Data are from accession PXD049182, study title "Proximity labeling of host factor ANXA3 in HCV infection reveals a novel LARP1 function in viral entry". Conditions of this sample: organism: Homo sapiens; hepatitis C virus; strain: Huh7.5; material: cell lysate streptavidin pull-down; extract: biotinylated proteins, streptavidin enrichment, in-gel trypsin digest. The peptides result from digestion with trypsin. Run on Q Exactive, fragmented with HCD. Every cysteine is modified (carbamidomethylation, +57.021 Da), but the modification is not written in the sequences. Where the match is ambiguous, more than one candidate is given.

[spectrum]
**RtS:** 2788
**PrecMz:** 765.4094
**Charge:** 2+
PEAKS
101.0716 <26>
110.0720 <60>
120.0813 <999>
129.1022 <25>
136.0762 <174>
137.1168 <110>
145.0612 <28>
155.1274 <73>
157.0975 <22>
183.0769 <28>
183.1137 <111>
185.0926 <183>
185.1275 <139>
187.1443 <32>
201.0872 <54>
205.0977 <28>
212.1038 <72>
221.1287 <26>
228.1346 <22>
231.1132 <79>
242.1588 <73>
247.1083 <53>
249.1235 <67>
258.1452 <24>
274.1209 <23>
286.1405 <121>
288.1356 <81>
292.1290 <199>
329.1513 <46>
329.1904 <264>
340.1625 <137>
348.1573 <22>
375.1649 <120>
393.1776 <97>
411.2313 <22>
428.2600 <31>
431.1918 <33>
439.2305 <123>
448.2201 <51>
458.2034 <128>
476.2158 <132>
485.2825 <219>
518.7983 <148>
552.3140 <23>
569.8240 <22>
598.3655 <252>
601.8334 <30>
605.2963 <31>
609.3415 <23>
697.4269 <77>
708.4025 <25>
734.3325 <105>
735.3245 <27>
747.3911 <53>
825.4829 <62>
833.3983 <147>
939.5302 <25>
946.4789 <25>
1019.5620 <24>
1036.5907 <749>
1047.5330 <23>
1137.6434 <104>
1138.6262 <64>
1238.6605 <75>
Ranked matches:
* SGFTTPNQVLGVSSK[Label:13C(6)15N(2)] - firm, 99%
Molecular formula: C60[13C]6H108N16[15N]2O23 | Precursor error: +4.3 ppm | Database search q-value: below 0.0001 | Protein: Microsomal triglyceride transfer protein large subunit (MTTP, P55157) | Measured neutral mass: 1528.804 Da | Stretches of unproven order: S1-G2
Identified fragments: 155.1274 = y1; 242.1588 = y2; 329.1904 = y3; 428.2600 = y4; 485.2825 = y5; 598.3655 = y6; 697.4269 = y7; 825.4829 = y8; 939.5302 = y9; 1036.5907 = y10; 518.7983 = y10^2; 1137.6434 = y11; 145.0612 = b2; 292.1290 = b3; 393.1776 = b4; 137.1168 = y1-H2O; 411.2313 = y4-NH3; 1019.5620 = y10-NH3; 274.1209 = b3-H2O; 375.1649 = b4-H2O; 476.2158 = b5-H2O; 129.1022 = int(GV-CO); 157.0975 = int(GV); 205.0977 = int(GF); 212.1038 = int(PN); 221.1287 = int(FT-CO); 228.1346 = int(QV); 231.1132 = int(FT-H2O); 249.1235 = int(FT); 340.1625 = int(PNQ); 439.2305 = int(PNQV); 552.3140 = int(PNQVL); 101.0716 = immonium Q; 120.0813 = immonium F